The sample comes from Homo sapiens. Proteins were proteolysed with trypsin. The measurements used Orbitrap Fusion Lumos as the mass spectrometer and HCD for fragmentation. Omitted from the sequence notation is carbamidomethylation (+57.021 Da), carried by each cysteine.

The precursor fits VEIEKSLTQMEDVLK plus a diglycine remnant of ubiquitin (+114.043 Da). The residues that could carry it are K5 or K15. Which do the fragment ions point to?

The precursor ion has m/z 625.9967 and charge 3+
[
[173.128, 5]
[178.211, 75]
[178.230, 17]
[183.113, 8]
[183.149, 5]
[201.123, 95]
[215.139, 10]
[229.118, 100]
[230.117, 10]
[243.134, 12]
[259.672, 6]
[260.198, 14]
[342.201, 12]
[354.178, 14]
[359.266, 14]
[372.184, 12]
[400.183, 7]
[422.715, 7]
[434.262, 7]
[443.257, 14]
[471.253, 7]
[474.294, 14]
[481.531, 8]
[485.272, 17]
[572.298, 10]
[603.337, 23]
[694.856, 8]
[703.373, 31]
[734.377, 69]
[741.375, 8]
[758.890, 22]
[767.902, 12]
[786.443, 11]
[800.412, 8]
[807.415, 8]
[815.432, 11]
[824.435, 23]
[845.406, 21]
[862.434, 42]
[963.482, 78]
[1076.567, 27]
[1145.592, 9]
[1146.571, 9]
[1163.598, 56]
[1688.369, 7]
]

The residue carrying it is K5: VEIEK[+114.0429]SLTQMEDVLK. Placement on K5 fits y6+ at 734.377, y8+ at 963.482 and y10+ at 1163.598; placement on K15 does not.

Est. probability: 99%
Assigned peaks: 229.118: b2+; 201.123: a2+; 963.482: y8+; 734.377: y6+; 1163.598: y10+; 862.434: y7+; 703.373: y11++; 1076.567: y9+; 824.435: y13++; 603.337: y5+; 758.890: y12-H2O++; 845.406: y7-NH3+; 485.272: internal IEK[+114.0429]; 359.266: y3+; 260.198: y2+; 474.294: y4+; 342.201: b3+; 243.134: internal EI; 815.432: y13-H2O++; 215.139: internal LT; 1145.592: y10-H2O+; 1146.571: y10-NH3+; 800.412: b6+; 694.856: y11-NH3++; 422.715: y7-H2O++